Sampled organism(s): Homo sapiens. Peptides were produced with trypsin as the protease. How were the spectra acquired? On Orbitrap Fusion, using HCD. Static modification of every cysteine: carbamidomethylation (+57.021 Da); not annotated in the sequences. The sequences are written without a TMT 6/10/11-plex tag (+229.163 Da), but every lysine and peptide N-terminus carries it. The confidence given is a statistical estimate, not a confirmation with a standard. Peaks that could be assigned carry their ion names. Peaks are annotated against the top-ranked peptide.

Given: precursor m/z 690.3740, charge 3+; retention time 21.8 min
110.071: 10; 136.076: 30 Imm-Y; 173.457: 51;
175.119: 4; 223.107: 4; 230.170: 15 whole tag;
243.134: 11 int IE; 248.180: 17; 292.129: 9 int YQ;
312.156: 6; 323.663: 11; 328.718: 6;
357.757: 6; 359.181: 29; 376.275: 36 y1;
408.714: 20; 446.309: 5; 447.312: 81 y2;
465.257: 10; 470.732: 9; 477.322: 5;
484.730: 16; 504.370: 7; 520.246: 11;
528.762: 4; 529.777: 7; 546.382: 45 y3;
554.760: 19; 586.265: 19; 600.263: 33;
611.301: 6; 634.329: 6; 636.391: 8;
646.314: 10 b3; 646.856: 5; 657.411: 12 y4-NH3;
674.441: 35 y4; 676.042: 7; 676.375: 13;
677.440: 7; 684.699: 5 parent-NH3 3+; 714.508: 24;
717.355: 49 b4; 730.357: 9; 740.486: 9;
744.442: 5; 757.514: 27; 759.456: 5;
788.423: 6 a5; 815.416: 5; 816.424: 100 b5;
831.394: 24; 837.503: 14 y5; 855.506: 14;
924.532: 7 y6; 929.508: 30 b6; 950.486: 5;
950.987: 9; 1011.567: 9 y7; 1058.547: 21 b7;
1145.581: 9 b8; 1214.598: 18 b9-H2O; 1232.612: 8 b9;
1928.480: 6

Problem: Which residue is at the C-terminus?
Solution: Lysine (K).

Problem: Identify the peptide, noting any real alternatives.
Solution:
* QCQAVIESSYQVAK	99%

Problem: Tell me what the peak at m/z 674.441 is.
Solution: Ion y4 is the peak at m/z 674.441: the last 4 residues (QVAK), charge 1+.

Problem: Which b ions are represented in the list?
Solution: b3, b4, b5, b6, b7, b8 and b9.

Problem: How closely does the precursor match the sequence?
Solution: Theoretical m/z = 690.3749, thus error = -1.3 ppm.

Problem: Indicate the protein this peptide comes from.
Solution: Carnitine O-palmitoyltransferase 1, muscle isoform (CPT1B, Q92523), residues 525 to 538.